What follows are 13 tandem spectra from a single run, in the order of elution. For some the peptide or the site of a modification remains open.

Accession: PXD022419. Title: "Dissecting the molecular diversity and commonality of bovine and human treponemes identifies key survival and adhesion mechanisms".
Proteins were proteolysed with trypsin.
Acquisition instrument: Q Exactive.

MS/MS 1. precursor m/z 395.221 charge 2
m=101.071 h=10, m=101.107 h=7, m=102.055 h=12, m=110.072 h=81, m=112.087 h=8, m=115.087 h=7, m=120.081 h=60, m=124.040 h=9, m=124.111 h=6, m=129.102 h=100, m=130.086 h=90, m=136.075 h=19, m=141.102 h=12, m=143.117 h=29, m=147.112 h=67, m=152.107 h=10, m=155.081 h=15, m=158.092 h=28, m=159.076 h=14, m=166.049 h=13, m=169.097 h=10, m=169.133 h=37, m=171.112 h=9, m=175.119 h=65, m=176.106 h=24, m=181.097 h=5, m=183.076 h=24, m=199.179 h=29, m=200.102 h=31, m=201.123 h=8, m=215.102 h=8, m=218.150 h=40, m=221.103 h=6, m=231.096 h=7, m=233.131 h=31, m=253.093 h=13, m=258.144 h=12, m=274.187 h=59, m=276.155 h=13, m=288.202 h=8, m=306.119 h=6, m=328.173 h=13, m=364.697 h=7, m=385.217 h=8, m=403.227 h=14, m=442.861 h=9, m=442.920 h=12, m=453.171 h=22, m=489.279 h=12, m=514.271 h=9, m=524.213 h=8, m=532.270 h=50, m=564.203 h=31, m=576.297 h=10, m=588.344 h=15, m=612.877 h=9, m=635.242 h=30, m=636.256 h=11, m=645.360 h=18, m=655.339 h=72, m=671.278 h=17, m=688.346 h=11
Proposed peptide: not identified

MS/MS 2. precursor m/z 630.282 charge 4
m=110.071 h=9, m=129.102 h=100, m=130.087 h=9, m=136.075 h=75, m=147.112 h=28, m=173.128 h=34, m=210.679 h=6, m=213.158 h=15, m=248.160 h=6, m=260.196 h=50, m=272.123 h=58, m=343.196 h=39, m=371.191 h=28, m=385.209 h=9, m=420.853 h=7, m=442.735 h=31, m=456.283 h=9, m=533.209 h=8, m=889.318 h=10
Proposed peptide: no peptide assigned

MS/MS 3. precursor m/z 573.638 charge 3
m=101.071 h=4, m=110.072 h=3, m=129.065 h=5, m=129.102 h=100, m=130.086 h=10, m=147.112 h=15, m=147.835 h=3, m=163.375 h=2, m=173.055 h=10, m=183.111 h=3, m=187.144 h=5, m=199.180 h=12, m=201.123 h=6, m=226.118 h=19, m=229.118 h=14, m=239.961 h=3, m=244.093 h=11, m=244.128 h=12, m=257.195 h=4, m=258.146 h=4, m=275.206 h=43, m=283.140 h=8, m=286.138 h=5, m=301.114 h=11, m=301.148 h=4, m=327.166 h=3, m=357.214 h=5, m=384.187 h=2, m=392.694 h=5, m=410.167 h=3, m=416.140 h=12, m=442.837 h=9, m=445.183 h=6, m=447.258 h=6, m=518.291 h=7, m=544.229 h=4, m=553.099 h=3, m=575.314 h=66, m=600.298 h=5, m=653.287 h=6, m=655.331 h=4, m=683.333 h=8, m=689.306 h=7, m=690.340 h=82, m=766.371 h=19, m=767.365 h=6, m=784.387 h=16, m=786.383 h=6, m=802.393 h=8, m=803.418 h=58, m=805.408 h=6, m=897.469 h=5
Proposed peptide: none found
Several fragments fit a peptide of similar m/z: IDKENTTIIDGAGDKK [z=3] - 147.112 y1; 229.118 b2; 275.206 y2; 357.214 b3; 447.258 y4; 518.291 y5; 575.314 y6; 600.298 b5; 690.340 y7; 802.393 b7

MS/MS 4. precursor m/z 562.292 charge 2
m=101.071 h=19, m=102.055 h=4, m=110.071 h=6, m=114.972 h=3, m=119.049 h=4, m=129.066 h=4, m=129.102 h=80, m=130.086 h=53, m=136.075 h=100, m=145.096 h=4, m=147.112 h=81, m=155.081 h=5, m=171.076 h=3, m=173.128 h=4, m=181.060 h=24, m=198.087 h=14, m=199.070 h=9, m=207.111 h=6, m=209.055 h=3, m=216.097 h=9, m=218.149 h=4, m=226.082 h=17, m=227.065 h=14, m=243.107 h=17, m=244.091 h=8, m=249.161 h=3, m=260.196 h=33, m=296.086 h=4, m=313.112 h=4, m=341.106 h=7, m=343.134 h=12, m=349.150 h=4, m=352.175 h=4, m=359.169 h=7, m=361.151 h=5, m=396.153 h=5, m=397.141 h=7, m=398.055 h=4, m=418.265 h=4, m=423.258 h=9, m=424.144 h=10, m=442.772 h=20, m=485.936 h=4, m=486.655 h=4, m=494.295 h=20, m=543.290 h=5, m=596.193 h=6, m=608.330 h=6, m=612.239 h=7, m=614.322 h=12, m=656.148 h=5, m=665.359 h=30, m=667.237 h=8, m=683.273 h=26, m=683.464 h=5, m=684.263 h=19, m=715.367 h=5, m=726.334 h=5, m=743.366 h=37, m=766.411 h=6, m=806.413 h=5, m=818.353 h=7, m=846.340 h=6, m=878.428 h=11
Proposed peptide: RSDALAEYAK
Assignment confidence: leaning
Close rivals: none found
Matched peaks: 102.055 imm E; 129.102 y1-H2O; 130.086 y1-NH3; 136.075 imm Y; 147.112 y1; 218.149 y2; 359.169 b3; 543.290 b5; 614.322 b6; 715.367 a7; 726.334 b7-NH3; 743.366 b7
Apparently also in the isolation window: QDNTGNAYLK [z=2] - 244.091 b2; 260.196 y2; 423.258 y3; 494.295 y4; 665.359 y6; 766.411 y7

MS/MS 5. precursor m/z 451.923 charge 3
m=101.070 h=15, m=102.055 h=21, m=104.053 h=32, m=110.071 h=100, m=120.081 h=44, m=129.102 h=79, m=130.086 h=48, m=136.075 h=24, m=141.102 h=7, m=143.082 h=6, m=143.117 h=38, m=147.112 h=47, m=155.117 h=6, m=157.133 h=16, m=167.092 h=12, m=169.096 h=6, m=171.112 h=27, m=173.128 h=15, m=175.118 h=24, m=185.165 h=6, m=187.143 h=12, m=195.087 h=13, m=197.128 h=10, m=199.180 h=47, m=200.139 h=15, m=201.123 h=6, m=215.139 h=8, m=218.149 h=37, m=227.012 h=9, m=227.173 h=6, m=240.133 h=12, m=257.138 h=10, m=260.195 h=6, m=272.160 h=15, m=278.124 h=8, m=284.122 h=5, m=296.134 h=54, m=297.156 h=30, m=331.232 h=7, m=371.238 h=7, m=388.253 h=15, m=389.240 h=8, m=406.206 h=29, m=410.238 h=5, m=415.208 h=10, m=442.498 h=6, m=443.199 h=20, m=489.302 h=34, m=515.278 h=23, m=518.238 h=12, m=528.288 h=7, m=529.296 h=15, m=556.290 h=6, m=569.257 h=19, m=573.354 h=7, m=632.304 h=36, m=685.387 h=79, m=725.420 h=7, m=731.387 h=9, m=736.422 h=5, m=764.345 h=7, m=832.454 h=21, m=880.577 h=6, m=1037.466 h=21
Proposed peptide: IITGHFPAQLEK
Assignment confidence: leaning
Close rivals: none found
Matched peaks: 101.070 imm Q; 102.055 imm E; 110.071 imm H; 120.081 imm F; 129.102 y1-H2O; 130.086 y1-NH3; 147.112 y1; 199.180 a2; 227.173 b2; 272.160 int. ITG; 278.124 int. TGH-H2O; 296.134 int. TGH; 297.156 int. PAQ; 389.240 y3; 410.238 int. PAQL; 443.199 int. TGHF; 685.387 y6; 832.454 y7
Apparently also in the isolation window: KGYGPEMVTGLAK [z=3] - 218.149 y2; 331.232 y3; 388.253 y4; 406.206 b4; 489.302 y5; 632.304 b6

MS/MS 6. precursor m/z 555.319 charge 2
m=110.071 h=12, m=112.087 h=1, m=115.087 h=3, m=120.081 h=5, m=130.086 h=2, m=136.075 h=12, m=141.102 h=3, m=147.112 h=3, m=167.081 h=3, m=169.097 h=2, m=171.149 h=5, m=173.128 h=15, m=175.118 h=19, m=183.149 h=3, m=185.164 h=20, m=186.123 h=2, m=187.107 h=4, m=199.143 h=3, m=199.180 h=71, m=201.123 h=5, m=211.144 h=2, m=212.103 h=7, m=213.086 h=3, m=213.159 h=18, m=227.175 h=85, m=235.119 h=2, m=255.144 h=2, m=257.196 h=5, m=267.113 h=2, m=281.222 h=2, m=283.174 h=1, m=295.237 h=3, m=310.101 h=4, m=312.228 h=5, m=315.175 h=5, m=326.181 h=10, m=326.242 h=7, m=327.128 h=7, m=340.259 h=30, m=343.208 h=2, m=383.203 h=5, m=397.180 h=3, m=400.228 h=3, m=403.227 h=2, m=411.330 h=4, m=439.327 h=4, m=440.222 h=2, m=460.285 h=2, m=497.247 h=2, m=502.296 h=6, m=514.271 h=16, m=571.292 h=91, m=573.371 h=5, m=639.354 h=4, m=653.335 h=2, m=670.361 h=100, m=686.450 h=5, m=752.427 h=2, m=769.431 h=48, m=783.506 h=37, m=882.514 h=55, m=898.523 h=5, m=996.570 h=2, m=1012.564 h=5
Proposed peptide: no confident match
Several fragments fit a peptide of similar m/z: LILVVGGGGPAR [z=2] - 175.118 y1; 227.175 b2; 340.259 b3; 343.208 y3; 400.228 y4; 439.327 b4; 514.271 y6; 571.292 y7; 670.361 y8; 769.431 y9; 882.514 y10

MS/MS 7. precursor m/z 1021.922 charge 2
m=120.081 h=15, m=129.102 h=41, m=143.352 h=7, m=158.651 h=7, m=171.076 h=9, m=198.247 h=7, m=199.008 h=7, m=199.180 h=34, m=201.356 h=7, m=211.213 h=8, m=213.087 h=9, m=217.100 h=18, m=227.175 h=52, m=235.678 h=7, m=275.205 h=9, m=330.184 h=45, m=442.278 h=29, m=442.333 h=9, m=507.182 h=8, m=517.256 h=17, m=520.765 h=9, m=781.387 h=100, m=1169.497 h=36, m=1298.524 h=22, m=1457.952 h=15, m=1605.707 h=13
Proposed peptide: no confident match

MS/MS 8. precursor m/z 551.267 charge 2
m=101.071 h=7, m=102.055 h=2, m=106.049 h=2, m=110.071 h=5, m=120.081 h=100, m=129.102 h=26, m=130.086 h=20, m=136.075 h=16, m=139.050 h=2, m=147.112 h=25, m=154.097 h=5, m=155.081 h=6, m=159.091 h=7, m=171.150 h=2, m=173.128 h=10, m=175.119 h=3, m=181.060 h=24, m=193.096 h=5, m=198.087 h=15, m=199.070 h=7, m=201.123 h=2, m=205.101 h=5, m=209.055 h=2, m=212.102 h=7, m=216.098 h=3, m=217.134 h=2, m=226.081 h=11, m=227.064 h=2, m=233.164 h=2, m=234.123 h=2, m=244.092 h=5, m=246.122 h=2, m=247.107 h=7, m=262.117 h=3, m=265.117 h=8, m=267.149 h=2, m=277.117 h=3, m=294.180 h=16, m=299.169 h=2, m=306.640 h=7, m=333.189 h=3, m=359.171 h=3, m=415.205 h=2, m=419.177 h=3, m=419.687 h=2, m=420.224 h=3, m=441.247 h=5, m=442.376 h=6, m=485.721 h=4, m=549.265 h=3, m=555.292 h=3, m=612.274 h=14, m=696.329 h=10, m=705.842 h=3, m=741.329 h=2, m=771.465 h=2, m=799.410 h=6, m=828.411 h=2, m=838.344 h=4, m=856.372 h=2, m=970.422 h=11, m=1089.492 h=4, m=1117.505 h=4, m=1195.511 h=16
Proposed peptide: EYIFESWK
Assignment confidence: leaning
Close rivals: none found
Matched peaks: 102.055 a1; 120.081 imm F; 129.102 y1-H2O; 130.086 y1-NH3; 136.075 imm Y; 147.112 y1; 159.091 imm W; 265.117 a2; 333.189 y2; 420.224 y3; 549.265 y4; 696.329 y5

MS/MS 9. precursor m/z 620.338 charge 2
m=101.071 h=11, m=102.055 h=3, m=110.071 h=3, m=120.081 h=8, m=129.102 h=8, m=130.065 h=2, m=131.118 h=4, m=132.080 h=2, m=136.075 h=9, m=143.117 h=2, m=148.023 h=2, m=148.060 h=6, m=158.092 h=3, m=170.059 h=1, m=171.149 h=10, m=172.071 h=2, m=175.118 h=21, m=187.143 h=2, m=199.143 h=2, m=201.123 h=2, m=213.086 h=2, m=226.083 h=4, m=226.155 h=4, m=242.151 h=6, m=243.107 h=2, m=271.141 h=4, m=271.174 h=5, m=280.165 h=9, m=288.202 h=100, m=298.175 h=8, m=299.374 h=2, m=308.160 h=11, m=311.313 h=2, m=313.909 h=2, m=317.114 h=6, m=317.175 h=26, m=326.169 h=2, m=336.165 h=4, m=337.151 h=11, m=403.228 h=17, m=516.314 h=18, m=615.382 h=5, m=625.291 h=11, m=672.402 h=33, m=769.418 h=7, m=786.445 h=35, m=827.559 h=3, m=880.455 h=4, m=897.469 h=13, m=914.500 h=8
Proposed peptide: none found

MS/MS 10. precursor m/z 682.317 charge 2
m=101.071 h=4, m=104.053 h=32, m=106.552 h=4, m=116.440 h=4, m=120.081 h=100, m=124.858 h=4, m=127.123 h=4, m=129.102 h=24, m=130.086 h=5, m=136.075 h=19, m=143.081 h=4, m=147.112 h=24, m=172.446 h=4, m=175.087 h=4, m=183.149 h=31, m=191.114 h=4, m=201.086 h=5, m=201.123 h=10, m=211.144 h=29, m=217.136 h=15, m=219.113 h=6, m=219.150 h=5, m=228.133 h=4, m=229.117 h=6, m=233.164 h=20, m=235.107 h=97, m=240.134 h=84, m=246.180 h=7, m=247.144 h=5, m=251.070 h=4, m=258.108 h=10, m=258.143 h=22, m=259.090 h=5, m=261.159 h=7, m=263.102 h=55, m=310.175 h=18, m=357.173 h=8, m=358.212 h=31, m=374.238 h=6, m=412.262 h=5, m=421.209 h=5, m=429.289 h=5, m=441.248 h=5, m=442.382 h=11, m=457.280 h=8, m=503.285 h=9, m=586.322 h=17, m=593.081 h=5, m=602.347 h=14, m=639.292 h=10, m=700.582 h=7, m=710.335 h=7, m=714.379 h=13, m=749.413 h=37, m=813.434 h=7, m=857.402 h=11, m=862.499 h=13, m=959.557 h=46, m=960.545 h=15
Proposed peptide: DFMLFAAEEYK
Assignment confidence: leaning
Close rivals: none found
Matched peaks: 104.053 imm M; 120.081 imm F; 129.102 y1-H2O; 130.086 y1-NH3; 136.075 imm Y; 147.112 y1; 235.107 a2; 263.102 b2; 310.175 y2; 421.209 y3-H2O; 639.292 y5; 710.335 y6; 857.402 y7
Apparently also in the isolation window: GSIFPLFVEQVK [z=2] - 246.180 y2; 258.143 b3; 374.238 y3; 602.347 y5; 749.413 y6; 862.499 y7; 959.557 y8

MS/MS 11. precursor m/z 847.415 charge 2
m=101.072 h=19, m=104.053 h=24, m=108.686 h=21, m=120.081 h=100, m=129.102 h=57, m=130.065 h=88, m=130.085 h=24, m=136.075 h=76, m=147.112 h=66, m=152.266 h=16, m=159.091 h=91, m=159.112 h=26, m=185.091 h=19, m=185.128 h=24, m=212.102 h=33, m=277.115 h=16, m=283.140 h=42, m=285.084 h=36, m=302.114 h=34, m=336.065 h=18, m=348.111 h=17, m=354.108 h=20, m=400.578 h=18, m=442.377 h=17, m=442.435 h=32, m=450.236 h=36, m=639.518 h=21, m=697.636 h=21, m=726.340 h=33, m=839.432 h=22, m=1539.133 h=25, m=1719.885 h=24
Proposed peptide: WDSPNAALLFEMTAK
Assignment confidence: fairly confident
Close rivals: none found
Explained intensity: 47%
Order not shown by the fragments: W1-D2, S3-L8, F10-E11, M12-A14
Matched peaks: 104.053 imm M; 120.081 imm F; 129.102 y1-H2O; 130.085 y1-NH3; 147.112 y1; 159.091 imm W; 283.140 int. PNA; 302.114 b2; 450.236 y4; 726.340 y6; 839.432 y7

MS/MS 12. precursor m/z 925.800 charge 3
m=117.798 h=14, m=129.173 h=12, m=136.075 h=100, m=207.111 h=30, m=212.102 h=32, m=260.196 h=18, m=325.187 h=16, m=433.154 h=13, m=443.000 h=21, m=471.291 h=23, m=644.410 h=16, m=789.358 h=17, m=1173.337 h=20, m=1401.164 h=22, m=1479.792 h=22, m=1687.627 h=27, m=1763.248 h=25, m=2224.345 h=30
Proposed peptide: unassigned

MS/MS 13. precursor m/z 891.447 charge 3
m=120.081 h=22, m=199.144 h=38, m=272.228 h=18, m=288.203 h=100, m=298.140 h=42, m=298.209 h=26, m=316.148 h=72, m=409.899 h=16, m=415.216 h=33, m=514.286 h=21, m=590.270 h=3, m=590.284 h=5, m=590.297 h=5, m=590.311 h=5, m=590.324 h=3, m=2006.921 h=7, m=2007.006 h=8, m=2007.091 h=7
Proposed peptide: DSLVVVVLQSMDGTTTFNQFSDLR
Assignment confidence: tentative
Close rivals: none found
Matched peaks: 120.081 imm F; 199.144 int. VV; 288.203 y2; 298.140 b3-H2O; 316.148 b3; 415.216 b4; 514.286 b5